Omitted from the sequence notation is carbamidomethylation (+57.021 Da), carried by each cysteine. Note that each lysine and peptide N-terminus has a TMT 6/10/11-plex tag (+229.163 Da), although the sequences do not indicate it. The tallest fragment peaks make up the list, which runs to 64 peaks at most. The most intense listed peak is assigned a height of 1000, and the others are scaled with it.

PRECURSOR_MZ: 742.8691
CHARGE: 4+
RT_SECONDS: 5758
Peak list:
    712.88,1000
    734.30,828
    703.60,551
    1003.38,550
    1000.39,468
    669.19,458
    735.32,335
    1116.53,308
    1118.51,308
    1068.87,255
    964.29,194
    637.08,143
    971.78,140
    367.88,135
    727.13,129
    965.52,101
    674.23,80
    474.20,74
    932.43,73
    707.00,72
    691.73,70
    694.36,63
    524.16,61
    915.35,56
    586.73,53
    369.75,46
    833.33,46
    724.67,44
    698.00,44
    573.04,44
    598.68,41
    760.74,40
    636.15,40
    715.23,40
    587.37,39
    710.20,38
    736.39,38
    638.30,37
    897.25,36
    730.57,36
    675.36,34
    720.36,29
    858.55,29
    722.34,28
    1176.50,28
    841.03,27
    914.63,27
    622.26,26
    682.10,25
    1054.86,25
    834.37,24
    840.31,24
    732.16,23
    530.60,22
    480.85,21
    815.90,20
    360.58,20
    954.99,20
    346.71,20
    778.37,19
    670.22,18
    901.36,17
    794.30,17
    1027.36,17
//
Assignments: 712.88: b16+++; 734.30: y6; 1003.38: y17++; 1000.39: b15++; 669.19: y17+++; 735.32: y6 isotope; 1116.53: y19++; 1118.51: b17++; 1068.87: b16++; 964.29: b6; 637.08: y5 or b3; 971.78: b14++; 367.88: y6++; 474.20: b2; 691.73: y12++; 524.16: y4; 833.33: y7; 1176.50: b8; 834.37: y7 isotope; 840.31: y14++; 1027.36: y9
ID: PM(ox)YTPEPDICHELLGHVPLFSDR
Probability: 98%
Runners-up: n/a
Mods: oxidation on M2
Intensity explained: 71%
Species: Mus musculus
Measured neutral mass: 2967.447 Da
Order not fixed by the main ion series: P1-M2, Y3-T4, P5-E6, P7-D8, C10-H11, E12-L14, P18-L19, F20-R23

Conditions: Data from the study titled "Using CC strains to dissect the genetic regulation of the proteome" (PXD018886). The analysed material came from Mus musculus. Sample conditions: material: liver; strain: Collaborative Cross inbred strains (mixed); mixed: 10 Collaborative Cross mice of both sexes plus pooled reference channel. Proteins were cut into peptides with trypsin. Spectra were acquired by CID fragmentation; the instrument was Orbitrap Fusion Lumos. Fragment tolerance: 0.5 m/z.